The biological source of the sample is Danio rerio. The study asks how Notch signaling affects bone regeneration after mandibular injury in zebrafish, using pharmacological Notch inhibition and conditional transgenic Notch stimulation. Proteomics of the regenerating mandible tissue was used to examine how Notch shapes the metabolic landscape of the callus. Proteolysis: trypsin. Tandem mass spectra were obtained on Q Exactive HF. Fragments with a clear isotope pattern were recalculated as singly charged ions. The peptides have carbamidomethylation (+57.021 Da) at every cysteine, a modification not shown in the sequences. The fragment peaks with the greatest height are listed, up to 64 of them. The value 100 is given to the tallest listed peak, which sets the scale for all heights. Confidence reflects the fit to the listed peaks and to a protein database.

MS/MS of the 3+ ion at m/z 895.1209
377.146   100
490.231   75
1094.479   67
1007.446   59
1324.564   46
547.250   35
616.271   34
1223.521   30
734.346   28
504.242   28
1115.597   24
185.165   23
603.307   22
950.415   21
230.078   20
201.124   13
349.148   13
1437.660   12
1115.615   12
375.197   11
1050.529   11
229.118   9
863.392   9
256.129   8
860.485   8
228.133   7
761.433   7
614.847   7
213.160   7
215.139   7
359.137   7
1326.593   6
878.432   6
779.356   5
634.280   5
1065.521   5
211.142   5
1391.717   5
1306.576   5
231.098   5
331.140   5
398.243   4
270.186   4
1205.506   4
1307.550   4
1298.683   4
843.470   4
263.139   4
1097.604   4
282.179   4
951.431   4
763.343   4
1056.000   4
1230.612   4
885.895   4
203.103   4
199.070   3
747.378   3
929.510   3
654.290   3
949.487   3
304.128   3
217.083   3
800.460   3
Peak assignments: {"y3": 375.197, "y4": 504.242, "y5": 603.307, "y6": 734.346, "y7": 863.392, "y8": 950.415, "y9": 1007.446, "y10": 1094.479, "y11": 1223.521, "y12": 1324.564, "y13": 1437.660, "b2": 213.160, "b3": 270.186, "b4": 398.243, "b7": 761.433, "b8": 860.485, "y11-H2O": 1205.506, "y12-H2O": 1306.576, "y12-NH3": 1307.550, "b8-NH3": 843.470, "b9-H2O": 929.510, "b11-H2O": 1115.615, "a2": 185.165, "ES-H2O internal": 199.070, "SI internal": 201.124, "TE-CO internal": 203.103, "LT internal": 215.139, "ES internal": 217.083, "VE internal": 229.118, "TE internal": 231.098, "YV internal": 263.139}
Top candidate: LVGQSIYVSVSLLTESGSEMVEAER
Est. probability: 99%
Mods: none | Calculated monoisotopic mass: 2682.3422 Da | Neutral mass: 2682.341 Da | Order not shown by the fragments: L1-V2, S5-Y7, S9-L12, A23-R25